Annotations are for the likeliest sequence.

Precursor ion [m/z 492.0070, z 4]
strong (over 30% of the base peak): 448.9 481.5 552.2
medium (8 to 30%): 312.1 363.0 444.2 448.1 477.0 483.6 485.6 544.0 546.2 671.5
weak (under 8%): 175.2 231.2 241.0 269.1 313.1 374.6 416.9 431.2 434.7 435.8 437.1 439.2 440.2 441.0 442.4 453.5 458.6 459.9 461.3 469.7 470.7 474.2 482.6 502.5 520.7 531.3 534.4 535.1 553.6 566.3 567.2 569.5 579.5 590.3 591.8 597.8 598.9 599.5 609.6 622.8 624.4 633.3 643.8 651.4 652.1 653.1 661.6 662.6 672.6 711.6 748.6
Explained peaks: nothing assigned
What it could be: unknown
Neutral mass: 1963.999 Da

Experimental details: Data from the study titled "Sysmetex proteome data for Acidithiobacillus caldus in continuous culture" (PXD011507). Origin (species): Acidithiobacillus caldus. Recorded for this sample: strain: DSM 8584; genome: GCF_000175575.2; setting: axenic continuous culture, 38 °C; medium: Mackintosh basal salt medium with 5 mM potassium tetrathionate, pH 2.0. The proteins were cleaved with trypsin. Spectra from LTQ Orbitrap Elite, fragmentation method CID. Fragment m/z values are accurate only to about 0.5.